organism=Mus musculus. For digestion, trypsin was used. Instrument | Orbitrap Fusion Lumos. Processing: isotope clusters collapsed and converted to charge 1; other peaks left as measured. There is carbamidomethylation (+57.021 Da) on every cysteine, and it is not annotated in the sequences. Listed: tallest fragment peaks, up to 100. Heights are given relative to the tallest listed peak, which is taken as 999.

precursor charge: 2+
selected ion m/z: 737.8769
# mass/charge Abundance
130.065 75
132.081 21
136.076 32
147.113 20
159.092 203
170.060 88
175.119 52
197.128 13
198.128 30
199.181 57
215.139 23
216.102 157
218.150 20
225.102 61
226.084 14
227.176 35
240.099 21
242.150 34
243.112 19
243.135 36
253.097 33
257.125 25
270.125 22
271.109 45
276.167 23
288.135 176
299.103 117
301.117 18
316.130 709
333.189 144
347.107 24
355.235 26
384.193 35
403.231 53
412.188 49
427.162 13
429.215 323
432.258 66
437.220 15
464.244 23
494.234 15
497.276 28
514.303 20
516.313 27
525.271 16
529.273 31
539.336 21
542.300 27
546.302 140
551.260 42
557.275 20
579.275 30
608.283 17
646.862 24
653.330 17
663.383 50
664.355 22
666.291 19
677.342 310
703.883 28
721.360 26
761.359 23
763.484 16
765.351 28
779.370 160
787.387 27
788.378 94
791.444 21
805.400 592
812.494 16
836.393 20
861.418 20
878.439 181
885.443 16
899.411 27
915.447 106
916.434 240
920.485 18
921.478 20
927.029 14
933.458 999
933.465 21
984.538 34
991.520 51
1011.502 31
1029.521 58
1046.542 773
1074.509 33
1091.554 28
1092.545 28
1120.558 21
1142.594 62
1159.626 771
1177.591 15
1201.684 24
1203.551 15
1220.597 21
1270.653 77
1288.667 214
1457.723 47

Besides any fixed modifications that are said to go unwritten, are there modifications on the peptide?
No reportable modification.

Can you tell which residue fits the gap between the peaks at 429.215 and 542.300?
gap=113.085; residue=leucine or isoleucine (L/I); residue mass=113.084

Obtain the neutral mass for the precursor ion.
Neutral mass: 1473.739 Da; formula: (m/z − 1.00728) × 2.

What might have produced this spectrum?
1. WELLQQMNVGTR - 90%

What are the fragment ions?
y_8 at 933.458, y_9 at 1046.542, y_10 at 1159.626, b_2 at 316.130, y_7 at 805.400, b_3 at 429.215, y_6 at 677.342, y_8-NH3 at 916.434, y_11 at 1288.667, imm W at 159.092, a_2 at 288.135, y_3 at 333.189, y_5 at 546.302, y_8-H2O at 915.447, y_7-NH3 at 788.378, y_11-H2O at 1270.653, y_4 at 432.258, y_10-NH3 at 1142.594, y_9-NH3 at 1029.521, int LL-CO at 199.181, y_1 at 175.119, int EL at 243.135, int LL at 227.176, int LQ at 242.150, y_5-NH3 at 529.273, b_4 at 542.300, y_7-H2O at 787.387, int LLQ at 355.235, int QQ at 257.125, y_2 at 276.167, int EL-CO at 215.139, a_4 at 514.303, b_5-NH3 at 653.330